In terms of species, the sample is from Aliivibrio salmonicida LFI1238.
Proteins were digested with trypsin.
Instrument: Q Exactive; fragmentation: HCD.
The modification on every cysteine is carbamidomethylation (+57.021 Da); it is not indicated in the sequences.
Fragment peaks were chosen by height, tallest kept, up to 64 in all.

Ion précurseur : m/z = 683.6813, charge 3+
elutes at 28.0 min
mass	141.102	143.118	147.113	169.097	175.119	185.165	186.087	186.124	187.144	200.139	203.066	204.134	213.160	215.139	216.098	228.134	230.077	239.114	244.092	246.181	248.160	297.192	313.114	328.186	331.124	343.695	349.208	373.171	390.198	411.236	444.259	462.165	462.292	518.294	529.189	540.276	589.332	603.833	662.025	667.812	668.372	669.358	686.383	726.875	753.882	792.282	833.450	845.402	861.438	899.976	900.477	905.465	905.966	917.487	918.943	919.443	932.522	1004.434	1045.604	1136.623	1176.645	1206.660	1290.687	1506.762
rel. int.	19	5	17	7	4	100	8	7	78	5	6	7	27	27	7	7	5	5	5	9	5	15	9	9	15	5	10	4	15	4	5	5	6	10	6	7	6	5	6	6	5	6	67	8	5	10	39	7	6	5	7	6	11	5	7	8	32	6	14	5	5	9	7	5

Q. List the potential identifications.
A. LVDSQSENMIVFPAKNEK [99%]

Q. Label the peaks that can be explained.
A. 141.102 is int PA-28, 147.113 is y1, 169.097 is int PA, 185.165 is a2, 200.139 is int AK, 203.066 is int DS, 213.160 is b2, 216.098 is int SQ, 244.092 is int EN, 297.192 is int PAK, 313.114 is int DSQ-18, 328.186 is b3, 331.124 is int DSQ, 343.695 is y6^2, 373.171 is y3-17, 390.198 is y3, 411.236 is int PAKN, 444.259 is int FPAK, 462.165 is int SENM, 518.294 is y4, 540.276 is int PAKNE, 589.332 is y5, 668.372 is y6-18, 669.358 is y6-17, 686.383 is y6, 753.882 is y13^2, 833.450 is y7, 861.438 is y15^2, 918.943 is y16^2, 919.443 is y16^2 M+1, 932.522 is y8, 1004.434 is b9, 1045.604 is y9, 1176.645 is y10, 1290.687 is y11, 1506.762 is y13

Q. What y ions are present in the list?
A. y1, y3, y4, y5, y6, y7, y8, y9, y10, y11, y13, y15 and y16.

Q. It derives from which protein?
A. Thiol:disulfide interchange protein (dsbC, B6EMW9), residues 115 to 132.

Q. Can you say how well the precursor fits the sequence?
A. Compared with the calculated m/z (683.6822), the error amounts to -1.4 ppm.